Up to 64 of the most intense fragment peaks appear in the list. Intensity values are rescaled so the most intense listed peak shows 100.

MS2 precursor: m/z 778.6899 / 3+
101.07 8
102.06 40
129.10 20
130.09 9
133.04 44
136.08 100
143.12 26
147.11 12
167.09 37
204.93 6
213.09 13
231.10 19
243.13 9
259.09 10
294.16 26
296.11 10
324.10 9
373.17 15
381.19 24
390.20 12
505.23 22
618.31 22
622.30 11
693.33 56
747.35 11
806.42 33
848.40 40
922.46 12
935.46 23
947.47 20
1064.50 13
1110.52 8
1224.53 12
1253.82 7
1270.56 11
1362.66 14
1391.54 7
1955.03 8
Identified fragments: {"147.11": "y1", "390.20": "y3", "505.23": "y4", "618.31": "y5", "747.35": "y6", "848.40": "y7", "947.47": "y8", "1110.52": "y9", "1270.56": "y10", "294.16": "b2", "381.19": "b3", "622.30": "b6", "693.33": "b7", "806.42": "b8", "935.46": "b9", "1064.50": "b10", "1224.53": "b11", "130.09": "y1-NH3", "373.17": "y3-NH3", "129.10": "a1", "213.09": "internal TE-H2O", "231.10": "internal TE", "243.13": "internal LE", "259.09": "internal EE", "296.11": "internal C[Carbamidomethyl]Y-CO", "324.10": "internal C[Carbamidomethyl]Y", "101.07": "Q immonium", "102.06": "E immonium", "133.04": "C(cam) immonium", "136.08": "Y immonium"}
Putative peptide: [Carbamidomethyl]-VHSPSGALEEC[Carbamidomethyl]YVTEIDQDK [50%]; VH[Carbamidomethyl]SPSGALEEC[Carbamidomethyl]YVTEIDQDK [25%]
Precursor neutral mass: 2333.048 Da

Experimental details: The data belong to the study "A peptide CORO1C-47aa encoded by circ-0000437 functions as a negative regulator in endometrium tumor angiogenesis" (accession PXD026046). The sample derives from Homo sapiens. Sample details: strain: Ishikawa; material: cells; treatment: anti-HA immunoprecipitation. The enzyme used for digestion was trypsin. Setup: LTQ Orbitrap Elite, HCD.